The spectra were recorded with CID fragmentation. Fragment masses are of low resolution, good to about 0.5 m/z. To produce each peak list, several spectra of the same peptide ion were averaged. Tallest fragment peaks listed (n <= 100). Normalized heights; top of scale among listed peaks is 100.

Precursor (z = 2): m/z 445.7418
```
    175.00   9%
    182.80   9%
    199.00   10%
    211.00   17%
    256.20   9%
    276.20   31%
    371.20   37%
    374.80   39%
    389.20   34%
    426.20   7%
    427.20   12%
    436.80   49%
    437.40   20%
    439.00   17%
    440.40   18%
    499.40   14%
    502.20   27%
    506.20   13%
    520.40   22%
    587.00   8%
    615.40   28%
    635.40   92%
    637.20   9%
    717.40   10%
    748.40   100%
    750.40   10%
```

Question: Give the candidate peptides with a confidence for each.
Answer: AALDMLTR
Chance of being right: 99%

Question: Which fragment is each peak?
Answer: 175.00 (y1), 276.20 (y2), 389.20 (y3), 520.40 (y4), 635.40 (y5), 748.40 (y6), 374.80 (y6^2+), 256.20 (b3), 371.20 (b4), 502.20 (b5), 615.40 (b6), 436.80 (parent-H2O^2+)

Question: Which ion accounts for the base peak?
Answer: You are looking at y6 at m/z 748.40, which corresponds to the last 6 residues (LDMLTR), charge 1+.

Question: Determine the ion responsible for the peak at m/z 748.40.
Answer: Ion: y6. m/z: 748.40. Corresponds to the last 6 residues (LDMLTR), charge 1+.

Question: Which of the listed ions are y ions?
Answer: y1, y2, y3, y4, y5 and y6.